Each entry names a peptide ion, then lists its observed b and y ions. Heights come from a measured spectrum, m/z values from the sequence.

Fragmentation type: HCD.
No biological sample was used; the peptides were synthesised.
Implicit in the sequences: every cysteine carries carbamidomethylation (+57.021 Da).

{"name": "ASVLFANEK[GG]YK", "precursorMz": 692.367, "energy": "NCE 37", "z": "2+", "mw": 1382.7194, "mz": [147.113, 159.076, 258.145, 310.176, 371.229, 552.314, 681.357, 795.400, 866.437, 1013.505, 1126.589], "intensity": [23, 19, 46, 15, 12, 54, 22, 48, 90, 100, 40], "assignment": ["y1", "b2", "b3", "y2", "b4", "y3", "y4", "y5", "y6", "y7", "y8"]}

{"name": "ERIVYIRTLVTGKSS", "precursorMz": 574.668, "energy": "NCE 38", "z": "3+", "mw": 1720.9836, "mz": [106.050, 193.082, 286.151, 321.177, 399.235, 465.780, 479.246, 498.303, 516.303, 572.846, 622.380, 661.367, 662.385, 672.904, 691.398, 701.414, 765.462, 774.451], "intensity": [44, 62, 20, 6, 6, 16, 5, 13, 16, 32, 40, 17, 5, 34, 4, 97, 100, 10], "assignment": ["y1", "y2", "b2", "y3", "b3", "b7++", "y5", "b4", "b8++", "b9++", "b10++", "b5", "y12++", "b11++", "y7", "b12++", "b13++", "b6"]}

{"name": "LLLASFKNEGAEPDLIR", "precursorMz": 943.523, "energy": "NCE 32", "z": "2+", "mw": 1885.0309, "mz": [175.119, 227.175, 288.203, 340.259, 401.287, 411.297, 444.271, 498.329, 516.314, 613.367, 621.328, 694.862, 738.378, 742.409, 773.492, 773.897, 813.446, 830.439, 870.468, 886.981, 999.511, 1016.578, 1073.599, 1113.553, 1144.636, 1241.648, 1273.679, 1388.717, 1475.749, 1485.758, 1546.786, 1659.870], "intensity": [35, 100, 9, 42, 57, 11, 3, 7, 2, 74, 15, 9, 15, 15, 3, 20, 10, 29, 57, 8, 30, 7, 1, 74, 2, 36, 5, 20, 28, 2, 18, 7], "assignment": ["y1", "b2", "y2", "b3", "y3", "b4", "b8++", "b5", "y4", "y5", "y11++", "y12++", "y13++", "y6", "b7", "y14++", "y7", "y15++", "y8", "y16++", "y9", "b9", "b10", "y10", "b11", "y11", "b12", "y12", "y13", "b14", "y14", "y15"]}

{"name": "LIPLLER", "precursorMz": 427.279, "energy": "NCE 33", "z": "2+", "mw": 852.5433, "mz": [175.119, 227.175, 304.162, 314.195, 324.228, 417.246, 530.330, 627.382], "intensity": [17, 6, 4, 40, 4, 42, 44, 100], "assignment": ["y1", "b2", "y2", "y5++", "b3", "y3", "y4", "y5"]}

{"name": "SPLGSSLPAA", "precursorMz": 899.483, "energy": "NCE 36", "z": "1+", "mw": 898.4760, "mz": [161.092, 185.092, 258.145, 298.176, 355.198, 371.229, 442.230, 529.262, 642.346], "intensity": [5, 49, 100, 45, 87, 10, 29, 19, 5], "assignment": ["y2", "b2", "y3", "b3", "b4", "y4", "b5", "b6", "b7"]}

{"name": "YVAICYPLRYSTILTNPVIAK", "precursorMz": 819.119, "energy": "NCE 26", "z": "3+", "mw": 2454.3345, "mz": [147.113, 218.150, 263.139, 331.234, 334.176, 447.260, 527.355, 568.800, 607.291, 641.398, 738.433, 742.446, 744.371, 770.354, 800.913, 843.501, 855.530, 925.033, 968.614, 1005.048, 1061.590, 1069.662, 1097.109, 1136.592, 1146.643, 1487.735], "intensity": [2, 6, 46, 6, 40, 6, 11, 1, 2, 6, 2, 17, 1, 2, 1, 27, 17, 25, 5, 64, 30, 5, 100, 1, 4, 2], "assignment": ["y1", "y2", "b2", "y3", "b3", "b4", "y5", "b9++", "b5", "y6", "y13++", "y7", "b12++", "b6", "b13++", "y15++", "y8", "y16++", "y9", "y17++", "y18++", "y10", "y19++", "b9", "y20++", "b12"]}